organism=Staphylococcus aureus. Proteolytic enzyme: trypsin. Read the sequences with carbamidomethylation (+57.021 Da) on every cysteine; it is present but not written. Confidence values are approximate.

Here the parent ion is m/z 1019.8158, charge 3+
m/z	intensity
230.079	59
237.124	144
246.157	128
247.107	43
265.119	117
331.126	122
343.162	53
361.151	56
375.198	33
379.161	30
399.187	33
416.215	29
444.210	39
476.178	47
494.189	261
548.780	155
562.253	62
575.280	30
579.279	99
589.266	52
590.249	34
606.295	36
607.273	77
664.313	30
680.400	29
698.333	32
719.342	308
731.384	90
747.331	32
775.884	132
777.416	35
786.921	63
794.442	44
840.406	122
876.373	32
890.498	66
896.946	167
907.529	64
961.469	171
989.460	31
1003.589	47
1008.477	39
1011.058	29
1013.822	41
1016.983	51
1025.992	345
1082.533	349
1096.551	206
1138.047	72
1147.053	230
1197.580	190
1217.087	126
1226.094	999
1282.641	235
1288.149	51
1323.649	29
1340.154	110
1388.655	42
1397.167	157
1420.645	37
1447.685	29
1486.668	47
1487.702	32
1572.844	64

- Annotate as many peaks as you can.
  246.16 y2; 375.20 y3; 575.28 y5; 731.38 y6; 1096.55 y9; 548.78 y9^2; 606.30 y10^2; 719.34 y12^2; 775.88 y13^2; 840.41 y14^2; 896.95 y15^2; 961.47 y16^2; 1025.99 y17^2; 1082.53 y18^2; 1147.05 y19^2; 1197.58 y20^2; 1226.09 y21^2; 1282.64 y22^2; 1340.15 y23^2; 1397.17 y24^2; 1447.69 y25^2; 265.12 b2; 379.16 b3; 494.19 b4; 607.27 b5; 1420.65 y12-NH3; 1016.98 y17-H2O^2; 1138.05 y19-H2O^2; 1217.09 y21-H2O^2; 1388.66 y24-NH3^2; 247.11 b2-H2O; 361.15 b3-H2O; 476.18 b4-H2O; 589.27 b5-H2O; 590.25 b5-NH3; 747.33 b7-H2O; 876.37 b8-H2O; 989.46 b9-H2O; 237.12 a2; 579.28 a5; 1013.82 prec-H2O^3; 230.08 internal-ND; 331.13 internal-TND; 343.16 internal-NDL; 444.21 internal-TNDL

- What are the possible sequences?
  YTNDLGTEIEEIEIPEDHLDRAEEAR
Match confidence: near certain